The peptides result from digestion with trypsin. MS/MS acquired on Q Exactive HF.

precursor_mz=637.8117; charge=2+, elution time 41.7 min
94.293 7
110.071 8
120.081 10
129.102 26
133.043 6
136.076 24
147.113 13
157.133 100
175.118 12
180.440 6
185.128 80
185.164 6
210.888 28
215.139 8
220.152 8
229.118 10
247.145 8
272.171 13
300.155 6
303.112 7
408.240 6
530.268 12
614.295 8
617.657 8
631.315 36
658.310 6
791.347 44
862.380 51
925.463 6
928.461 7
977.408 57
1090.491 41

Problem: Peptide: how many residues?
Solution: Its length is 12 residues.

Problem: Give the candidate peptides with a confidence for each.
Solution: AILDAC[Carbamidomethyl]TGSNPR
Estimated confidence: very strong

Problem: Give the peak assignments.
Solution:
133.043 → Imm-C(cam)
157.133 → a2
175.118 → y1
185.128 → b2
229.118 → internal LD
272.171 → y2
300.155 → internal LDA
530.268 → y5
631.315 → y6
791.347 → y7
862.380 → y8
977.408 → y9
1090.491 → y10

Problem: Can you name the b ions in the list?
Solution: b2.

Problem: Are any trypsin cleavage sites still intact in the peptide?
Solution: The peptide contains none.

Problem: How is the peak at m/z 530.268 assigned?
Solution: m/z 530.268 is y5: the last 5 residues (GSNPR), charge 1+.

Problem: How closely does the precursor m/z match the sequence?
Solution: The calculated m/z equals 637.8115; accordingly, the error equals +0.3 ppm.